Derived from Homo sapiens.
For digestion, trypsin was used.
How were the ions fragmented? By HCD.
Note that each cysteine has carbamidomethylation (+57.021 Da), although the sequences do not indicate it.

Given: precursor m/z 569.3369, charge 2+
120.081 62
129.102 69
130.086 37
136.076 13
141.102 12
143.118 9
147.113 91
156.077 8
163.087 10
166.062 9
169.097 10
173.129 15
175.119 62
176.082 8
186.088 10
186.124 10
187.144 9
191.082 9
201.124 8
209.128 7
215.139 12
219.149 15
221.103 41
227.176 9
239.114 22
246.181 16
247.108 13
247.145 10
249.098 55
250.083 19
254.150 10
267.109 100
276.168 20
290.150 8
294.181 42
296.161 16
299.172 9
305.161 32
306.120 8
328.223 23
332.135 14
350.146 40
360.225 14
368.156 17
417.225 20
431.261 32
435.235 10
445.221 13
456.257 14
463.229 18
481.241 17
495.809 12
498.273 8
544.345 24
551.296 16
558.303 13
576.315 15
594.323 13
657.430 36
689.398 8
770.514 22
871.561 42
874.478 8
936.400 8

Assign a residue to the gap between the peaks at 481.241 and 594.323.
The step is 113.082; leucine or isoleucine (L/I) has residue mass 113.084 and matches it.

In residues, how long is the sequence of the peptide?
10 amino acid residues.

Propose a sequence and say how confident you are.
EHTILIANVK
Estimated probability: 99%
Lower-ranked matches: none

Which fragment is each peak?
129.10 → y1-H2O
130.09 → y1-NH3
147.11 → y1
186.09 → internal-AN
187.14 → internal-TI-CO
215.14 → internal-TI
227.18 → internal-IL
239.11 → a2
246.18 → y2
249.10 → b2-H2O
267.11 → b2
299.17 → internal-IAN
328.22 → internal-TIL
350.15 → b3-H2O
360.23 → y3
368.16 → b3
431.26 → y4
463.23 → b4-H2O
481.24 → b4
495.81 → y9-H2O++
544.35 → y5
576.32 → b5-H2O
594.32 → b5
657.43 → y6
689.40 → b6-H2O
770.51 → y7
871.56 → y8
874.48 → b8-H2O

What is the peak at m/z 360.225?
m/z 360.225 is y3: the last 3 residues (NVK), charge 1+.